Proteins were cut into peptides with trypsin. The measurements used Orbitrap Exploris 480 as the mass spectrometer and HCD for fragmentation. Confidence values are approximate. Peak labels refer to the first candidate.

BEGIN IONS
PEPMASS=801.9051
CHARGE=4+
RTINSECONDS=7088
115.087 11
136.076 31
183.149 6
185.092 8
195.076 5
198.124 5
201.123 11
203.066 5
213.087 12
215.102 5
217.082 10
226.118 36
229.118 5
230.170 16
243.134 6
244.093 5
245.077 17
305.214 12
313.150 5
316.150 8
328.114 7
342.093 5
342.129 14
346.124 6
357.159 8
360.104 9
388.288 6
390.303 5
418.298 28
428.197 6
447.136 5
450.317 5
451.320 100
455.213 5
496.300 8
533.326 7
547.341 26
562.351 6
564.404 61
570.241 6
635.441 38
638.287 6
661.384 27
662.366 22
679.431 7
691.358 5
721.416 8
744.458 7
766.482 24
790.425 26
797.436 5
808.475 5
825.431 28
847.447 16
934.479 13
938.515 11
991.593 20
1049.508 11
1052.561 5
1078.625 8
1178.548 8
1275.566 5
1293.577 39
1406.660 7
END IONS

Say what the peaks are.
451.320 [y1], 564.404 [y2], 635.441 [y3], 766.482 [y4], 991.593 [y6], 496.300 [y6^2], 1078.625 [y7], 418.298 [b1], 547.341 [b2], 661.384 [b3], 790.425 [b4], 847.447 [b5], 934.479 [b6], 1049.508 [b7], 1178.548 [b8], 1293.577 [b9], 1406.660 [b10], 1275.566 [b9-H2O], 390.303 [a1], 185.092 [int(SP)], 198.124 [int(PQ-CO)], 201.123 [int(DI-CO)], 203.066 [int(SD)], 215.102 [int(DV)], 217.082 [int(TD)], 226.118 [int(PQ)], 229.118 [int(DI)], 243.134 [int(IE)], 244.093 [int(EN)], 245.077 [int(DE)], 313.150 [int(SPQ)], 316.150 [int(TDV)], 328.114 [int(ETD-H2O)], 342.093 [int(DED-H2O)], 346.124 [int(ETD)], 357.159 [int(PQM)], 360.104 [int(DED)], 428.197 [int(PQMA)], 447.136 [int(SDED)], 136.076 [imm Y], 305.214 [cleaved tag]

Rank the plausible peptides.
[+304.2071]-LENEGSDEDIETDVLYSPQMALK[+304.2071] - 99%

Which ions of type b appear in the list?
b1, b2, b3, b4, b5, b6, b7, b8, b9 and b10.